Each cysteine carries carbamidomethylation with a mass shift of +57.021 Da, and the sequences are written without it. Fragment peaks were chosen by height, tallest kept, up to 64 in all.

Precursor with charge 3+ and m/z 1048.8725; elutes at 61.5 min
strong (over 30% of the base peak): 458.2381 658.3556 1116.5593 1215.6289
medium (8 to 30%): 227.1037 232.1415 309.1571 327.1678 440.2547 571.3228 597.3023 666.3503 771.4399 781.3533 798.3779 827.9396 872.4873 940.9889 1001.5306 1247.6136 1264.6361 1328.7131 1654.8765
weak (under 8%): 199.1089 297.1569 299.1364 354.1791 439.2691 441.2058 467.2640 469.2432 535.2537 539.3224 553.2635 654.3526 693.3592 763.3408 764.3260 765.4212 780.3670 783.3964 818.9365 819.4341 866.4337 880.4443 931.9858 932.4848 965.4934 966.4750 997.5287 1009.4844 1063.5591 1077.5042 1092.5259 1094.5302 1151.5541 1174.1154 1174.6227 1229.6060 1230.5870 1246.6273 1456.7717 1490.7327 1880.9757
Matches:
1) NSPLGSNQPAQGLPEPTQIVDETLSLPEGR (99%)
PTMs: none
Elemental formula: C134H218N38O49
Theoretical neutral mass: 3143.5735 Da
Precursor mass error: +7.1 ppm
Bonds covered: 19 of 29
From protein: Glycogenin-2 (GYG2, O15488)
Position in protein: 344-373
Organism: Homo sapiens
Residues the ladder does not order: N1-P3, L4-G5, S6-Q8, P9-A10, P14-E15, P16-T17, P27-E28, G29-R30
Explained peaks: 199.1089: internal-PT; 227.1037: internal-PE; 232.1415: y2; 297.1569: internal-QPA; 299.1364: b3; 309.1571: internal-PTQ-H2O; 327.1678: internal-PTQ; 354.1791: internal-PAQG; 440.2547: internal-PTQI; 458.2381: y4; 467.2640: internal-PAQGL; 469.2432: b5; 539.3224: internal-PTQIV; 553.2635: internal-PEPTQ; 571.3228: y5; 597.3023: internal-PLGSNQ; 654.3526: internal-PTQIVD; 658.3556: y6; 666.3503: internal-PEPTQI; 771.4399: y7; 780.3670: b8-H2O; 781.3533: b8-NH3; 798.3779: b8; 818.9365: y15-H2O(2+); 819.4341: y15-NH3(2+); 827.9396: y15(2+); 872.4873: y8; 931.9858: y17-H2O(2+); 932.4848: y17-H2O(2+) iso1; 940.9889: y17(2+); 966.4750: b10; 997.5287: y18(2+); 1001.5306: y9; 1077.5042: b11-NH3; 1094.5302: b11; 1116.5593: y10; 1151.5541: b12; 1174.1154: y22(2+); 1174.6227: y22(2+) iso1; 1215.6289: y11; 1246.6273: b13-H2O; 1247.6136: b13-NH3; 1264.6361: b13; 1328.7131: y12; 1456.7717: y13; 1490.7327: b15; 1654.8765: y15; 1880.9757: y17

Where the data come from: The sample was sourced from Homo sapiens. Peptide fragmentation: HCD.